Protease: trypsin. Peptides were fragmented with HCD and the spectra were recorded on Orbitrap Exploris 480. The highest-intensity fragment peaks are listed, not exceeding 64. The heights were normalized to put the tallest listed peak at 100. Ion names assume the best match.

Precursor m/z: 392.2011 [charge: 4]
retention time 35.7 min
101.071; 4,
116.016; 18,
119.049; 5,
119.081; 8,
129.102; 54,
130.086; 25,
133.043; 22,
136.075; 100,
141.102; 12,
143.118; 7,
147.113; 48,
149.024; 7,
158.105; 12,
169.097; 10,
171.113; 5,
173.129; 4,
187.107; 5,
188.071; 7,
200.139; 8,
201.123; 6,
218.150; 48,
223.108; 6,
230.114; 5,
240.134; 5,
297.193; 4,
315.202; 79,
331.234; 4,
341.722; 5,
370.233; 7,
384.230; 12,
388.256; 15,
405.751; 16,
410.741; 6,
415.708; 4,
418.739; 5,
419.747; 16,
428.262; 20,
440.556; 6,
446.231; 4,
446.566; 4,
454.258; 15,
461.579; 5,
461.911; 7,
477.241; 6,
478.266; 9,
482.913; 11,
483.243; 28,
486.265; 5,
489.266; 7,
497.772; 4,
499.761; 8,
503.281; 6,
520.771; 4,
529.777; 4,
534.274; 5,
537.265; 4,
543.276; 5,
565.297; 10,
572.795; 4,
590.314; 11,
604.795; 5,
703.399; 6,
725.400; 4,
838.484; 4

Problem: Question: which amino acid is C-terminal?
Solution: Lysine, K.

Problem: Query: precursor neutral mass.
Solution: That works out to 1564.775 Da: (m/z − 1.00728) × 4.

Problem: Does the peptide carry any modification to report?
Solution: Yes. To be listed: oxidation on M5 and deamidation on N10.

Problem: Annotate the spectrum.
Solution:
| m/z | ion |
|---|---|
| 147.113 | y1 |
| 218.150 | y2 |
| 331.234 | y3 |
| 388.256 | y4 |
| 503.281 | y5 |
| 590.314 | y6 |
| 703.399 | y7 |
| 604.795 | y11^2 |
| 446.231 | y12^3 |
| 230.114 | b2 |
| 129.102 | y1-H2O |
| 130.086 | y1-NH3 |
| 200.139 | y2-H2O |
| 201.123 | y2-NH3 |
| 572.795 | y11-CH4SO^2 |
| 101.071 | imm(Q) |
| 446.566 | y12^3+i |

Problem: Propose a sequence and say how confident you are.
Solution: TQKDM[+15.9949]DKLSN[+0.9840]GLAK, probability 99%